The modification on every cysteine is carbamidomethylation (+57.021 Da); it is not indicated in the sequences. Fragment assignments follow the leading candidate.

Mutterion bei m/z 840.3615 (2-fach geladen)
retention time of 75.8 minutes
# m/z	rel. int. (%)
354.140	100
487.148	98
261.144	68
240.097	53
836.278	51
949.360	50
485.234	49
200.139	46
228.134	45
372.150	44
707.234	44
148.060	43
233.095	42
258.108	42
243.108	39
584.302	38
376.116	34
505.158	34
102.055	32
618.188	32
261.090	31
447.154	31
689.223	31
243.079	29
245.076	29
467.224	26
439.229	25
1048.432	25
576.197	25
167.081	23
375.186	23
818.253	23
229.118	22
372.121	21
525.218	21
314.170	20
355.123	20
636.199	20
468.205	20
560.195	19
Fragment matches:
| m/z | ion |
|---|---|
| 148.060 | y1 +E |
| 261.144 | y2 +L |
| 375.186 | y3 +N |
| 261.090 | b2 +EM |
| 505.158 | b4 +ED |
| 636.199 | b5 +M |
| 707.234 | b6 +A |
| 836.278 | b7 +E |
| 949.360 | b8 +L |
| 1048.432 | b9 +V |
| 485.234 | y4-H2O |
| 243.079 | b2-H2O |
| 372.121 | b3-H2O |
| 487.148 | b4-H2O |
| 618.188 | b5-H2O |
| 689.223 | b6-H2O |
| 102.055 | a1 |
| 233.095 | a2 |
| 200.139 | internal NL-CO |
| 228.134 | internal NL |
| 229.118 | internal VE |
| 240.097 | internal EQ-H2O |
| 243.108 | internal QN |
| 245.076 | internal ED |
| 258.108 | internal EQ |
| 314.170 | internal AEL |
| 354.140 | internal EQN-H2O |
| 372.150 | internal EQN |
| 376.116 | internal MED |
| 447.154 | internal EDMA |
Top hit: EMEDMAELVEQNLE
How sure: confident, 99%
Alternatives: -
Monoisotopic mass: 1678.7066 Da | Precursor mass error: +1.1 ppm | Explained intensity: 84% | Cleavages seen: 10 of 13 | Protein: Tropomyosin-2-like (LOC116295717, A0A6P8I3W1) | Position in protein: 239-252 | Order not shown by the fragments: E1-M2, E3-D4, E10-Q11

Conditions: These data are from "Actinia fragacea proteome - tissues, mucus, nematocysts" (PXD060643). The biological material was derived from Actinia fragacea. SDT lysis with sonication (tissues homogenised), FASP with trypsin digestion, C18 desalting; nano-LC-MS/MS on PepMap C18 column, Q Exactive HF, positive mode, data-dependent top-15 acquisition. Sample conditions: extract: SDT buffer protein extract, trypsin digest. enzyme=trypsin. These spectra were measured on Q Exactive HF.